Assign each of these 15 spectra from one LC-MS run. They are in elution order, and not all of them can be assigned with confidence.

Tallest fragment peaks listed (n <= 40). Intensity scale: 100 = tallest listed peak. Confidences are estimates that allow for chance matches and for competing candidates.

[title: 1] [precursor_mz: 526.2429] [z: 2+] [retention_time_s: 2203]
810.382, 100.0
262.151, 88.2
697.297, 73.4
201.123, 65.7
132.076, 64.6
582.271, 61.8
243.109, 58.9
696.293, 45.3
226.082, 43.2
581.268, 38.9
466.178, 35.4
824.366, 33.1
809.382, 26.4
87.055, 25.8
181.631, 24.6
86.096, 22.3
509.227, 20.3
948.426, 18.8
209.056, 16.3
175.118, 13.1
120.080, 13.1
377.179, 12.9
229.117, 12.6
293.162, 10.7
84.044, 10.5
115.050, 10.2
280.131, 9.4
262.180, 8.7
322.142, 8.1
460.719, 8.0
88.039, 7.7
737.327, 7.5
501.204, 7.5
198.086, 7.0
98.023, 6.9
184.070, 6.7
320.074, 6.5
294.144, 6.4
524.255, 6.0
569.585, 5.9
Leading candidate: NQLDGFDSR [secure, 99%]
Bond coverage: 7 of 8
Peak labels:
- Q-NH3 immonium, 84.04
- L/I immonium, 86.10
- a1, 87.06
- D immonium, 88.04
- F immonium, 120.08
- y1, 175.12
- b2-NH3, 226.08
- b2, 243.11
- y2, 262.15
- y3, 377.18
- y4, 524.26
- y5, 581.27
- y6, 696.29
- y7, 809.38

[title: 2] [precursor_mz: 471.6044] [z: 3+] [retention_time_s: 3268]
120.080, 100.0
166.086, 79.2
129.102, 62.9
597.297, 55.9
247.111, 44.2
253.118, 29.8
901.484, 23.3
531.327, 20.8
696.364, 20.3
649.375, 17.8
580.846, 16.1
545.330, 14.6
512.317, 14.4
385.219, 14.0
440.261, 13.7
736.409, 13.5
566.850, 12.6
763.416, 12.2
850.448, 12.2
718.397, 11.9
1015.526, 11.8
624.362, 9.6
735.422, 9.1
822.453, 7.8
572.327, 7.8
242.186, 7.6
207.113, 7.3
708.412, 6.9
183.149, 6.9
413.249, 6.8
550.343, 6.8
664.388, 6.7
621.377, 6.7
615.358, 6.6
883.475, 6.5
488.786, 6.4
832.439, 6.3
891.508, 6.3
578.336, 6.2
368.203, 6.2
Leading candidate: VGLKNPNRPIASF [secure, 99%]
Bond coverage: 7 of 12
Peak labels:
- F immonium, 120.08
- a2, 129.10
- y1, 166.09
- a3, 242.19
- y2, 253.12
- int(PNR), 368.20
- int(GLKN), 413.25
- b8²⁺, 440.26
- b9²⁺, 488.79
- b5, 512.32
- b10²⁺, 545.33
- int(PNRPI), 578.34
- b11²⁺, 580.85
- b12-H2O²⁺, 615.36
- b12²⁺, 624.36
- int(PNRPIA), 649.38
- y8-H2O, 883.48
- y8, 901.48
- y9, 1015.53

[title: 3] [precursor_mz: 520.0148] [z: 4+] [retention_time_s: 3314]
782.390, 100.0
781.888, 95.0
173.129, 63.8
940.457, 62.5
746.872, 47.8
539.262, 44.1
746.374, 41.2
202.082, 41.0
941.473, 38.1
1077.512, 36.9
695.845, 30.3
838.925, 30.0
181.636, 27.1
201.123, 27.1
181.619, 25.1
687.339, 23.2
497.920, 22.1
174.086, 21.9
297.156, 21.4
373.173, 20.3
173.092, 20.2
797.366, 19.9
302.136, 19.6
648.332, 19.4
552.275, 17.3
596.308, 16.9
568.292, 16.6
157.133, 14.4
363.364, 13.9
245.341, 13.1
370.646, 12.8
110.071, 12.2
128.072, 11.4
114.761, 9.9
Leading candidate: LSNSIATEALHGDISQHQR [probable, 90%]
Bond coverage: 7 of 18
Peak labels:
- H immonium, 110.07
- int(AT), 173.09
- a2, 173.13
- int(SN-CO), 174.09
- b2, 201.12
- int(SN), 202.08
- b3-H2O, 297.16
- int(ATE), 302.14
- int(ATEA), 373.17
- y13³⁺, 497.92
- y9²⁺, 539.26
- y4, 568.29
- y12-NH3²⁺, 687.34
- y12²⁺, 695.85
- y13²⁺, 746.37
- b15-NH3²⁺, 746.87
- y14²⁺, 781.89
- y14²⁺ iso1, 782.39
- y8, 940.46
- y9, 1077.51

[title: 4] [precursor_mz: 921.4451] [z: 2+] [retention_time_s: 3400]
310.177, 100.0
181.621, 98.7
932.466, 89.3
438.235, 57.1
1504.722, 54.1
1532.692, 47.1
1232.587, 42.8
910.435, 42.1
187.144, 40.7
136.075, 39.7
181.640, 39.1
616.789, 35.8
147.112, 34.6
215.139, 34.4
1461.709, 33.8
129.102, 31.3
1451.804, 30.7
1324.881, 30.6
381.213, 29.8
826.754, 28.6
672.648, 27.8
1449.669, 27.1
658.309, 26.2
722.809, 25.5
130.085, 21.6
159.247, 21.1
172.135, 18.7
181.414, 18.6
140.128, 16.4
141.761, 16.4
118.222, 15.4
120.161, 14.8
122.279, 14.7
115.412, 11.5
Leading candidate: TLMFRPADGNETAGAYK [probable, 90%]
Bond coverage: 7 of 16
Peak labels:
- y1-H2O, 129.10
- y1-NH3, 130.09
- Y immonium, 136.08
- y1, 147.11
- a2, 187.14
- b2, 215.14
- y2, 310.18
- y3, 381.21
- y4, 438.24
- b11²⁺, 616.79
- b12-H2O²⁺, 658.31
- y9, 910.44
- b8, 932.47
- b11, 1232.59

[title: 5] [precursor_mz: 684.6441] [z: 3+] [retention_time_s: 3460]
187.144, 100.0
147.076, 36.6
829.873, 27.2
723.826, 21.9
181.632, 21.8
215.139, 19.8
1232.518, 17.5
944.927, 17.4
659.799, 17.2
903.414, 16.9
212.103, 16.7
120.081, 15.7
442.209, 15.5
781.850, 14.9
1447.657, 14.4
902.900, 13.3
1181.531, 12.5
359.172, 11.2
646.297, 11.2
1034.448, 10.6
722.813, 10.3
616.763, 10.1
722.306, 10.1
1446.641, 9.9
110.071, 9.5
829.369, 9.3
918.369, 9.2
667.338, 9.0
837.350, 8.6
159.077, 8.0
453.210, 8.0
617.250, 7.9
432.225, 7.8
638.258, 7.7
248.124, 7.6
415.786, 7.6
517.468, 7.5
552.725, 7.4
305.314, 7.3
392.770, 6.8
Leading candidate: TLDTVHHDDFHQPNFTGA [secure, 99%]
Bond coverage: 9 of 17
Peak labels:
- H immonium, 110.07
- F immonium, 120.08
- y2, 147.08
- int(TG), 159.08
- a2, 187.14
- int(PN), 212.10
- b2, 215.14
- y3, 248.12
- int(PNF), 359.17
- int(DTVH), 453.21
- b11²⁺, 659.80
- b6, 667.34
- b12²⁺, 723.83
- b14²⁺, 829.37
- b15²⁺, 902.90
- b16-NH3²⁺, 944.93
- b9, 1034.45
- b10, 1181.53
- b12, 1446.64
- b12 iso1, 1447.66

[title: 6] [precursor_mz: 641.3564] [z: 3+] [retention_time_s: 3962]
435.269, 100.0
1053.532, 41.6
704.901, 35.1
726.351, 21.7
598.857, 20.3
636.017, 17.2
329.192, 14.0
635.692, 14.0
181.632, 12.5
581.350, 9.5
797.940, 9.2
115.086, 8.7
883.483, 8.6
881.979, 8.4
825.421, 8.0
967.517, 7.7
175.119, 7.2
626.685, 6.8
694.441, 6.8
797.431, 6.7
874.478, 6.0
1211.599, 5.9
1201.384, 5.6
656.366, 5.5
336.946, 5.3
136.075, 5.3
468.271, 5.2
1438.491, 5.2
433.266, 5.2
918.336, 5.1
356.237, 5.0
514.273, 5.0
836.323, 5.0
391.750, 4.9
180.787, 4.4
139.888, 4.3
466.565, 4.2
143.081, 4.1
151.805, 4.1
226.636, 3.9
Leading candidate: GATNRPDIIDSALLRPGR [probable, 90%]
Bond coverage: 6 of 17
Peak labels:
- y1, 175.12
- y3, 329.19
- y6²⁺, 356.24
- y7²⁺, 391.75
- y8²⁺, 435.27
- y4-NH3, 468.27
- y5-NH3, 581.35
- y6-NH3, 694.44
- b15²⁺, 797.43
- b8, 825.42
- b17²⁺, 874.48
- b10, 1053.53
- b12, 1211.60

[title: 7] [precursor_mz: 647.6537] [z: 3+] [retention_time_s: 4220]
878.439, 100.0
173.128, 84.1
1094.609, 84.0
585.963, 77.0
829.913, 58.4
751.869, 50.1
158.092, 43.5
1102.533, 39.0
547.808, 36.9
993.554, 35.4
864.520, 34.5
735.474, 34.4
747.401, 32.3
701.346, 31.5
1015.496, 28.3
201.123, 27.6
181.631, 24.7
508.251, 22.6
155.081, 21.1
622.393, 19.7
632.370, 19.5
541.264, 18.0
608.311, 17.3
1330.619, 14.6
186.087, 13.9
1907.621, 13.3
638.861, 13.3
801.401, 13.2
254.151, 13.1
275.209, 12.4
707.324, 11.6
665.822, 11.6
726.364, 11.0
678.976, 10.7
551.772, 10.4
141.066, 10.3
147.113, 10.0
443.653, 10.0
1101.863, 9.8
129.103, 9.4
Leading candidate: NAPGVTADISHMDTSAVVR [secure, 99%]
Bond coverage: 12 of 18
Peak labels:
- int(PG), 155.08
- a2, 158.09
- int(VT-CO), 173.13
- b2, 186.09
- int(VT), 201.12
- int(PGV), 254.15
- y9²⁺, 508.25
- int(PGVTAD), 541.26
- y10²⁺, 551.77
- y17³⁺, 585.96
- y11²⁺, 608.31
- y6, 632.37
- y12²⁺, 665.82
- y13²⁺, 701.35
- y7, 747.40
- y14²⁺, 751.87
- y15²⁺, 801.40
- y16²⁺, 829.91
- y8, 878.44
- y9, 1015.50
- y10, 1102.53

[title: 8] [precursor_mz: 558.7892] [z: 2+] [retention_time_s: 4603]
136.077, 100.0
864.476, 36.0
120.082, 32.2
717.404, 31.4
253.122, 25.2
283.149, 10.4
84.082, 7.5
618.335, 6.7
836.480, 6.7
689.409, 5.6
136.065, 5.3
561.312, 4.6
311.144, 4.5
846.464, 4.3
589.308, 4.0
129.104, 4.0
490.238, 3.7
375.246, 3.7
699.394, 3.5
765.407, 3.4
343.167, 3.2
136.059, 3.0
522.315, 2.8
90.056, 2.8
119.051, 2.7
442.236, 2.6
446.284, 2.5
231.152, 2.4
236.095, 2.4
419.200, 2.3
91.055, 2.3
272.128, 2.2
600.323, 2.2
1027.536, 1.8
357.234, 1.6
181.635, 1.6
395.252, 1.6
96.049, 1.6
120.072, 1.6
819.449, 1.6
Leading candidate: KFVADGVFYA [secure, 99%]
Bond coverage: 7 of 9
Peak labels:
- K-NH3 immonium, 84.08
- y1, 90.06
- F immonium, 120.08
- Y immonium, 136.08
- y2, 253.12
- int(DGV), 272.13
- int(FY-CO), 283.15
- int(FY), 311.14
- int(VADG), 343.17
- b3-H2O, 357.23
- b3, 375.25
- int(DGVF), 419.20
- b4, 446.28
- b5, 561.31
- b6-H2O, 600.32
- b6, 618.34
- a7, 689.41
- b7-H2O, 699.39
- b7, 717.40
- a8, 836.48
- b8-H2O, 846.46
- b8, 864.48
- b9, 1027.54

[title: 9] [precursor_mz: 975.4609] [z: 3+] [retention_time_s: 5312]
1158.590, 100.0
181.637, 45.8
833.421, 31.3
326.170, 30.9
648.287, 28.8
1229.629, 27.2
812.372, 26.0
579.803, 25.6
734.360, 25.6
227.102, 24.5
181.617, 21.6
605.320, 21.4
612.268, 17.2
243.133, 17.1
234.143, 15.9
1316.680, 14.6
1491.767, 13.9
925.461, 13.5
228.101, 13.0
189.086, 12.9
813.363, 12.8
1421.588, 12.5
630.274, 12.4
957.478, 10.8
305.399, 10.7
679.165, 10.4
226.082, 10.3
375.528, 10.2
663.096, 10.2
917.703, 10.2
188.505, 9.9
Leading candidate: STTTQEPVLESSSSSSSAPEVVEEEISK [probable, 90%]
Bond coverage: 10 of 27
Peak labels:
- b2, 189.09
- int(EP), 227.10
- y2, 234.14
- int(LE), 243.13
- int(EPV), 326.17
- y10²⁺, 579.80
- y5, 605.32
- b6-H2O, 630.27
- b6, 648.29
- y6, 734.36
- y7, 833.42
- b9, 957.48
- y10, 1158.59
- y11, 1229.63
- y12, 1316.68

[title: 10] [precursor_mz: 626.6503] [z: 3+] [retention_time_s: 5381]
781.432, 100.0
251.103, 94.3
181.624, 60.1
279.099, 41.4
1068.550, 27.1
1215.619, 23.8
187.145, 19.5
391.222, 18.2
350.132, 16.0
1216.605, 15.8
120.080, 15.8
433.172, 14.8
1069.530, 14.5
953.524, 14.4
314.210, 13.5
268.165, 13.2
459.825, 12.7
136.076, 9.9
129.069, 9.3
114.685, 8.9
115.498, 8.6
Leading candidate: DYATIVFDTAPTGHTLR [probable, 90%]
Bond coverage: 5 of 16
Peak labels:
- F immonium, 120.08
- Y immonium, 136.08
- a2, 251.10
- b2, 279.10
- int(TIV), 314.21
- y7²⁺, 391.22
- b4-H2O, 433.17
- y7, 781.43
- y9, 953.52
- y10, 1068.55
- y11, 1215.62

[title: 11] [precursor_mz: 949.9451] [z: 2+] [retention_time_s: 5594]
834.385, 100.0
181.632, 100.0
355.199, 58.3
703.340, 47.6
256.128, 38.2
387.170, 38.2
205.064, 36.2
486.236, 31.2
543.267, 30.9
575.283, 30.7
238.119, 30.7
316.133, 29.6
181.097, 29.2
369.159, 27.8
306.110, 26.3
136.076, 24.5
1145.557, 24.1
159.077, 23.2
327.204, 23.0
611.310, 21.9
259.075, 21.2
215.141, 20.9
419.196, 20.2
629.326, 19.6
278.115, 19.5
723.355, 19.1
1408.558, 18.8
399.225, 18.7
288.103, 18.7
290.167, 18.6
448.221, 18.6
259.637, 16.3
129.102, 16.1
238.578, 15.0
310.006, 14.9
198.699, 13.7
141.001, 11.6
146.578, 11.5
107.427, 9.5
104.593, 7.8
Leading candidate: MPSAVGYQPTLSTEM(ox)GTL [probable, 90%]
Bond coverage: 7 of 17 | Protein match: ATP synthase subunit beta, chloroplastic (atpB, P19366) | Organism: Arabidopsis thaliana
Peak labels:
- Y immonium, 136.08
- y2-H2O, 215.14
- int(PSA-H2O), 238.12
- int(PSA), 256.13
- int(M(ox)GT-H2O), 288.10
- y3, 290.17
- int(M(ox)GT), 306.11
- b3, 316.13
- int(PSAV), 355.20
- b4-H2O, 369.16
- b4, 387.17
- int(PTLS), 399.23
- y4-H2O, 419.20
- int(VGYQ), 448.22
- b5, 486.24
- b6, 543.27
- int(PSAVGY), 575.28
- b8, 834.39
- b11, 1145.56

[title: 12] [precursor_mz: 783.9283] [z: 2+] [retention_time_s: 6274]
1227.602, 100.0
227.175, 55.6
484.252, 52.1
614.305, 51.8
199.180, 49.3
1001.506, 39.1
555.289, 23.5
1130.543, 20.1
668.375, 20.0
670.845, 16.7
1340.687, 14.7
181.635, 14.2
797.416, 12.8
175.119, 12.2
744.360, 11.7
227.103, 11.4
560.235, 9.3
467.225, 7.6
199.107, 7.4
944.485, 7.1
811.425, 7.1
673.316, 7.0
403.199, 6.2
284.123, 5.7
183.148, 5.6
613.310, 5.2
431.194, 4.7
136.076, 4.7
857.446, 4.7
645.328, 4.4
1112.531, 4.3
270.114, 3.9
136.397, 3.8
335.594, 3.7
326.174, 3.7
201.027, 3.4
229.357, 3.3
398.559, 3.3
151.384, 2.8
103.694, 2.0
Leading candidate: LILPEGFELAPPDR [secure, 99%]
Bond coverage: 10 of 13
Peak labels:
- y1, 175.12
- int(PE-CO), 199.11
- a2, 199.18
- int(PE), 227.10
- b2, 227.18
- int(PEG), 284.12
- int(PEGF), 431.19
- y4-NH3, 467.23
- y4, 484.25
- y5, 555.29
- int(PEGFE), 560.24
- y11²⁺, 614.31
- y6, 668.38
- y12²⁺, 670.85
- int(PEGFEL), 673.32
- y7, 797.42
- y8, 944.49
- y9, 1001.51
- y10-H2O, 1112.53
- y10, 1130.54
- y11, 1227.60
- y12, 1340.69

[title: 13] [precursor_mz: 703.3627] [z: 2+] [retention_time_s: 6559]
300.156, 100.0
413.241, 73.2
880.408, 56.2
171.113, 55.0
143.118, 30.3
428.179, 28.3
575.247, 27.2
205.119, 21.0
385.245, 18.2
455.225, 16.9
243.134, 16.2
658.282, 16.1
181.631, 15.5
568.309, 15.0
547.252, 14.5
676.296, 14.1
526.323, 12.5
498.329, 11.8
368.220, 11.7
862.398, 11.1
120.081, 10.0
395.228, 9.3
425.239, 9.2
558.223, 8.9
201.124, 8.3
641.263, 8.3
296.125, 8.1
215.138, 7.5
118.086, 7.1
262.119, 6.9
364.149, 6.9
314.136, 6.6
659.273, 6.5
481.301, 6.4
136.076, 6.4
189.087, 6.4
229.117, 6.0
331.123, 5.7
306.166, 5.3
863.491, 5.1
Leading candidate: GLELIPSENFTSV [secure, 99%]
Bond coverage: 7 of 12
Peak labels:
- y1, 118.09
- F immonium, 120.08
- a2, 143.12
- b2, 171.11
- int(TS), 189.09
- y2, 205.12
- int(LE-CO), 215.14
- int(LE), 243.13
- int(NF), 262.12
- int(PSE-H2O), 296.13
- b3, 300.16
- y3, 306.17
- int(PSE), 314.14
- int(SEN), 331.12
- a4, 385.25
- b4-H2O, 395.23
- b4, 413.24
- int(PSEN), 428.18
- a5, 498.33
- b5, 526.32
- int(PSENF), 575.25
- int(PSENFT), 676.30
- y8-H2O, 862.40
- y8, 880.41

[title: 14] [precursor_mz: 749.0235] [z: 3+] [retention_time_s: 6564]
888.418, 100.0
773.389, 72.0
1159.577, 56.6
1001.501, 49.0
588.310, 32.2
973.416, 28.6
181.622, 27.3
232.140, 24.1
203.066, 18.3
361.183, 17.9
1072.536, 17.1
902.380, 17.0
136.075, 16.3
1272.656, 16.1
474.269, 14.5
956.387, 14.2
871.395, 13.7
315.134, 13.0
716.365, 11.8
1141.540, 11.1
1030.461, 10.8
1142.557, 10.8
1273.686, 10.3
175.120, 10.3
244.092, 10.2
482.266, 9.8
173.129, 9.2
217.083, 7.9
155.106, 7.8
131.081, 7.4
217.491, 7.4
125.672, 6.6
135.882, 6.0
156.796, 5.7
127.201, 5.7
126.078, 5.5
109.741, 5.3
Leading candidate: SDVDELNEAISALDGQNLEGR [secure, 99%]
Bond coverage: 14 of 20
Peak labels:
- y1, 175.12
- b2, 203.07
- y2, 232.14
- int(NE), 244.09
- y3, 361.18
- y4, 474.27
- y5, 588.31
- y6, 716.37
- y7, 773.39
- y8-NH3, 871.40
- y8, 888.42
- b8, 902.38
- b9-NH3, 956.39
- b9, 973.42
- y9, 1001.50
- y10, 1072.54
- y11-NH3, 1142.56
- y11, 1159.58
- y12, 1272.66

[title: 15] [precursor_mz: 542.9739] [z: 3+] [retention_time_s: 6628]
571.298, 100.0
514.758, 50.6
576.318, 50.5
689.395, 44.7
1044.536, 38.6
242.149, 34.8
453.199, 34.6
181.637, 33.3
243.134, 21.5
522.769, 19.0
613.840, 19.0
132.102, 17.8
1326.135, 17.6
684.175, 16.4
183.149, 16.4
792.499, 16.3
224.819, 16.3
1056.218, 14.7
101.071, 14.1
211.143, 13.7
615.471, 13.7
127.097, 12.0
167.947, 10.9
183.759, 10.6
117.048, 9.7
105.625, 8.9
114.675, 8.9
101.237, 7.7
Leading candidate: IPEVHIPEEPILQL [favoured, 65%]; else IPEVHIPEEPLLQL [outside chance, 25%]
Mass alone cannot separate the I and L versions.
Peak labels (best match):
- Q immonium, 101.07
- y1, 132.10
- a2, 183.15
- b2, 211.14
- y2-H2O, 242.15
- y2-NH3, 243.13
- int(PEEP), 453.20
- b9²⁺, 522.77
- b10²⁺, 571.30
- b5, 576.32
- b6, 689.40
- b9, 1044.54

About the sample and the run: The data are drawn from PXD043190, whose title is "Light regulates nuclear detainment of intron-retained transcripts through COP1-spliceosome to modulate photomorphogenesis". Sample: Arabidopsis thaliana. The sample: genotype: DCS1 overexpression (YFP tag); treatment: immunoprecipitation bait DCS1 (YFP tag). Proteins were subjected to digestion with trypsin. How were the spectra acquired? On Orbitrap Fusion, using HCD.